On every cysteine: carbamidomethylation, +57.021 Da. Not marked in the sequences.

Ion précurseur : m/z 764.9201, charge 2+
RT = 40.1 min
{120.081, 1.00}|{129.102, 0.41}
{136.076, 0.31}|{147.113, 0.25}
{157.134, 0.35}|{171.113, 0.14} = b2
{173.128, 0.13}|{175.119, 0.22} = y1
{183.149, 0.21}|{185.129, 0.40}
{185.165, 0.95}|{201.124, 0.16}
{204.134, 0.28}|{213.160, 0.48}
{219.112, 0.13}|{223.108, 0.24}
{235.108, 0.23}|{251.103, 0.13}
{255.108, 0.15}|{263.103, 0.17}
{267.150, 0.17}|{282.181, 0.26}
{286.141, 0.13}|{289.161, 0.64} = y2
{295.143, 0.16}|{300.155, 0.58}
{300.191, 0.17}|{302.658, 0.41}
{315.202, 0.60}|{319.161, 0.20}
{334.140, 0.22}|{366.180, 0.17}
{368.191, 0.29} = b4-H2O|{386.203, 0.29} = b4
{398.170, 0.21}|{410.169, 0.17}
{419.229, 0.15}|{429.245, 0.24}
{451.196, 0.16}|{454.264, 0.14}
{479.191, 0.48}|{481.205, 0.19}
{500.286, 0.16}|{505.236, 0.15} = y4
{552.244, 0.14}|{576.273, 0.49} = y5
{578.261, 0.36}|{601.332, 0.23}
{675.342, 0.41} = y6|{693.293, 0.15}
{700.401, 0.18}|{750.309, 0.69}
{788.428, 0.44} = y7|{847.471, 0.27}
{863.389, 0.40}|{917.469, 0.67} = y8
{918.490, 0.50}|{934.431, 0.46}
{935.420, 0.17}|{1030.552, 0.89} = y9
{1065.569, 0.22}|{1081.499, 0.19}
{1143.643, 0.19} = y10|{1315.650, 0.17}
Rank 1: IGNTLLELVATDNR 0.99
Modified residues: none; Chemical formula: C65H113N19O23; Theoretical neutral mass: 1527.8257 Da; Precursor error: -0.0 ppm; Explained intensity: 24%; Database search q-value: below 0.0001; Organism: Echinococcus multilocularis; Order not fixed by the main ion series: I1-G2, N3-T4, T11-D12
Likely also present: IADFFALGDVCDGK (2+), giving 147.113 y1 | 185.129 b2 | 204.134 y2 | 300.155 b3 | 319.161 y3 | 479.191 y4 | 578.261 y5 | 750.309 y7 | 863.389 y8 | 934.431 y9 | 1081.499 y10

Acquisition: Sample source (organism): Echinococcus multilocularis. Sample conditions: material: metacestode vesicle tissue; method: nanoLC C18, Q Exactive, data-dependent label-free. Enzyme used for proteolysis: trypsin. The spectra were recorded with HCD fragmentation.